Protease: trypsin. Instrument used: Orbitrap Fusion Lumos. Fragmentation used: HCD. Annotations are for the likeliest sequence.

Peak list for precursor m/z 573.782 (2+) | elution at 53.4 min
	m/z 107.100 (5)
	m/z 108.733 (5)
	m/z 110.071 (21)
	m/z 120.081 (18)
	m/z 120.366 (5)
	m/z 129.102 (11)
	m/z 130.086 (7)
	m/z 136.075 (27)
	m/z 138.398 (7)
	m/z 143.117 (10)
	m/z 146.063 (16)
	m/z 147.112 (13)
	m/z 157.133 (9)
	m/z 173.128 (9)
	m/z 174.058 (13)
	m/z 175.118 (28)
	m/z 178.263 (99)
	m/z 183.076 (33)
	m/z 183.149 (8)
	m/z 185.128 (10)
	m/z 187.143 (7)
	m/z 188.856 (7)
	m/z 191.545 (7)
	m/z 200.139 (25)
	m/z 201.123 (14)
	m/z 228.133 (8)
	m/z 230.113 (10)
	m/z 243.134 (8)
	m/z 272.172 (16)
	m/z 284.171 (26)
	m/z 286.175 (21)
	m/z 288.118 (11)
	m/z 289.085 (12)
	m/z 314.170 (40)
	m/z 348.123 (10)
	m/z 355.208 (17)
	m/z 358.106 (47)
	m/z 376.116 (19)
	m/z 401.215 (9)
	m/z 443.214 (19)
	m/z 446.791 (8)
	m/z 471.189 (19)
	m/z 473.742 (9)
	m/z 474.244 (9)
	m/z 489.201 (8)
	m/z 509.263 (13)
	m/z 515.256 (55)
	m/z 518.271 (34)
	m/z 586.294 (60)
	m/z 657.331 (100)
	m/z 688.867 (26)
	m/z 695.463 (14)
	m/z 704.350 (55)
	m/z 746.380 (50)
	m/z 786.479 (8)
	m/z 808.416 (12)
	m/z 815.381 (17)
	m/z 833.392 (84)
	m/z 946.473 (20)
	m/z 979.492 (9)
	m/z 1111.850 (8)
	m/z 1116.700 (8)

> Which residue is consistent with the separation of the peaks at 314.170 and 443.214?
Here the gap is 129.044, a match for glutamate (E) with its residue mass of 129.043.

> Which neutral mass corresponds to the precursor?
1145.549 Da = 2 × (m/z − 1.00728).

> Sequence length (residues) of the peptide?
Residue count: 9.

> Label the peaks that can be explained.
147.112 (y1), 284.171 (y2), 355.208 (y3), 518.271 (y4), 704.350 (y5), 833.392 (y6), 946.473 (y7), 473.742 (y7(2+)), 509.263 (y8(2+)), 314.170 (b3), 443.214 (b4), 129.102 (y1-H2O), 130.086 (y1-NH3), 815.381 (y6-H2O), 183.076 (b2-H2O), 286.175 (a3), 110.071 (Imm-H), 136.075 (Imm-Y), 474.244 (y7(2+) isotope)

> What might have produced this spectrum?
1. [Acetyl]-SALEWYAHK	99%

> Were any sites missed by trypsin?
The peptide contains none.

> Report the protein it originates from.
Acyl-coenzyme A thioesterase MBLAC2 (MBLAC2, A0A096N277, Papio anubis), residues 2 to 10.

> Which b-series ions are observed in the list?
b3 and b4.

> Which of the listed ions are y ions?
y1, y2, y3, y4, y5, y6, y7 and y8.